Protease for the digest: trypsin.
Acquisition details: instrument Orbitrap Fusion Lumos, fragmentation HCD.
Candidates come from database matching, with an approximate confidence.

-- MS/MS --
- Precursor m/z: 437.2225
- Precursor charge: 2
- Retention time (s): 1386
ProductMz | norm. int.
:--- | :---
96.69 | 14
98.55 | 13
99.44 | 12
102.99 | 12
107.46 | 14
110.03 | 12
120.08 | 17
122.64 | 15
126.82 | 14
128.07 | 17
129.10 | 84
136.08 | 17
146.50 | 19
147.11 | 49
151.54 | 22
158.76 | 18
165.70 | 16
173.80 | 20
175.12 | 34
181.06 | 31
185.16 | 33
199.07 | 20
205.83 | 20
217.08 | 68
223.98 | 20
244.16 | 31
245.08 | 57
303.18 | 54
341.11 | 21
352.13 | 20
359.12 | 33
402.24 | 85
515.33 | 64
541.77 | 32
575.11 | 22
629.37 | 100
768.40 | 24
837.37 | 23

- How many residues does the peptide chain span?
  Residues: 7.

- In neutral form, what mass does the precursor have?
  Using (m/z − 1.00728) × 2, the mass is 872.430 Da.

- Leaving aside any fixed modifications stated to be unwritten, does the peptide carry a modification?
  No, none.

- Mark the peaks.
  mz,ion
175.12,y1
303.18,y2
402.24,y3
515.33,y4
629.37,y5
245.08,b2
359.12,b3
341.11,b3-H2O
217.08,a2

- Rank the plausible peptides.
  DENLVQR, probability 98%

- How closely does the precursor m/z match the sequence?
  The calculated m/z comes out at 437.2249, for an error of -5.4 ppm.

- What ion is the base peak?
  m/z 629.37 is identified as y5, representing the last 5 residues (NLVQR), charge 1+.

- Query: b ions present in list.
  b2 and b3.

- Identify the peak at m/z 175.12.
  At m/z 175.12: y1, corresponding to the last residue (R), charge 1+.